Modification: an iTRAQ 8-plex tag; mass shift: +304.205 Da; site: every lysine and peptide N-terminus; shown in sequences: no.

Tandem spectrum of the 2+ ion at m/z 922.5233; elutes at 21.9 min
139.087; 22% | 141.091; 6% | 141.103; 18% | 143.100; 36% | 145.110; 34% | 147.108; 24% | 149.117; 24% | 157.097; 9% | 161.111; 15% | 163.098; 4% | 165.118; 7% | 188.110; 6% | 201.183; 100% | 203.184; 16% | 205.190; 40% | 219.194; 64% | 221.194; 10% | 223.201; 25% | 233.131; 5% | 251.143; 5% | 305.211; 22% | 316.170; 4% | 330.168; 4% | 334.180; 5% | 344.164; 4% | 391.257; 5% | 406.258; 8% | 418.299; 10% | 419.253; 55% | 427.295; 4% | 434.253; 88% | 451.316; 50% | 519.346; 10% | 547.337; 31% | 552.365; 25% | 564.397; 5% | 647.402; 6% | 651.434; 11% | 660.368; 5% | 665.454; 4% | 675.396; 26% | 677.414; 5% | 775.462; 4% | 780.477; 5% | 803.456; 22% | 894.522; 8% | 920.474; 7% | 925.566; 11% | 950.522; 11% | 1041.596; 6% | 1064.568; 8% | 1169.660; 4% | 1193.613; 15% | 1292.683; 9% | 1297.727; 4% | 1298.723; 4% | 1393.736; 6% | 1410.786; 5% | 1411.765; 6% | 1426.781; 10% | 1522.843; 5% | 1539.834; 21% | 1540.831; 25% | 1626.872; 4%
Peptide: EIQQFNEVTK [99%]
Modified residues: only the fixed ones | Calculated mass: 1843.0301 Da | Share of listed intensity explained: 37% | Cleavages seen: 9 of 9 | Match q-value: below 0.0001 | Source protein: NADH dehydrogenase [ubiquinone] 1 beta subcomplex subunit 10 (A0A3Q1FQX8) | Protein positions: 128-137 | Order taken from the database: none
Interpreted peaks: 305.211 intact tag | 330.168 int EVT | 406.258 a1 | 434.253 b1 | 451.316 y1 | 519.346 a2 | 547.337 b2 | 552.365 y2 | 647.402 a3 | 651.434 y3 | 675.396 b3 | 775.462 a4 | 780.477 y4 | 803.456 b4 | 894.522 y5 | 950.522 b5 | 1041.596 y6 | 1064.568 b6 | 1169.660 y7 | 1193.613 b7 | 1292.683 b8 | 1297.727 y8 | 1298.723 y8 isotope | 1393.736 b9 | 1410.786 y9

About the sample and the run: Sample organism: Acanthochromis polyacanthus. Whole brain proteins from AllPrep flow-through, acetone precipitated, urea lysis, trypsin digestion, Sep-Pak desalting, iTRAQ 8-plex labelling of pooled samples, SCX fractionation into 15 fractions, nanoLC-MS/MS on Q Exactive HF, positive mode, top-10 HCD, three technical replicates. Conditions of this sample: material: whole brain; time: juvenile, 5 weeks old; extract: protein, tryptic peptides, SCX fractionated; mixed channels: control and elevated CO2 (short-term, long-term, inter-generational) for sensitive and tolerant parental phenotypes. Protease for the digest: trypsin. For these measurements the instrument was Q Exactive HF.